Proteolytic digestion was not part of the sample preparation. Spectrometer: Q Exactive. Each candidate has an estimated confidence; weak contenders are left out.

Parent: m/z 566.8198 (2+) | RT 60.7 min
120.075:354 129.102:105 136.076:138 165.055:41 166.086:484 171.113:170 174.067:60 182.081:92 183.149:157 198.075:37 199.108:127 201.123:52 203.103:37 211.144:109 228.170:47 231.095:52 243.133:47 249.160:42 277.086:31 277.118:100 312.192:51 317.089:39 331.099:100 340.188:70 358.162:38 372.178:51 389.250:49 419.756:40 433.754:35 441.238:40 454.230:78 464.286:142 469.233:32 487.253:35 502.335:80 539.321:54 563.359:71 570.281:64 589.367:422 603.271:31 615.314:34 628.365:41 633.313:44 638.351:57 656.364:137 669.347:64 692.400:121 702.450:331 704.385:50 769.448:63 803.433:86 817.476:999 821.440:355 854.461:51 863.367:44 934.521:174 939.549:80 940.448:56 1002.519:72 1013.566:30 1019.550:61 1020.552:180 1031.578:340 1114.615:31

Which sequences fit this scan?
TPIEEVKGLF
Estimated confidence: secure
Alternatives: none close

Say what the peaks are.
166.09 = y1 | 171.11 = a2 | 199.11 = b2 | 312.19 = b3 | 340.19 = internal PIE | 358.16 = internal EEV | 372.18 = internal IEE | 441.24 = b4 | 464.29 = y4 | 469.23 = internal PIEE | 563.36 = y5 | 570.28 = b5 | 669.35 = b6 | 692.40 = y6 | 803.43 = y7-H2O | 821.44 = y7 | 854.46 = b8 | 934.52 = y8 | 1013.57 = y9-H2O | 1031.58 = y9

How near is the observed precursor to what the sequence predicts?
Computed m/z 566.8161, giving +6.6 ppm error.

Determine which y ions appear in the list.
y1, y4, y5, y6, y7, y8 and y9.

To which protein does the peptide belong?
La-related protein 4 (LARP4, Q71RC2), residues 210 to 219.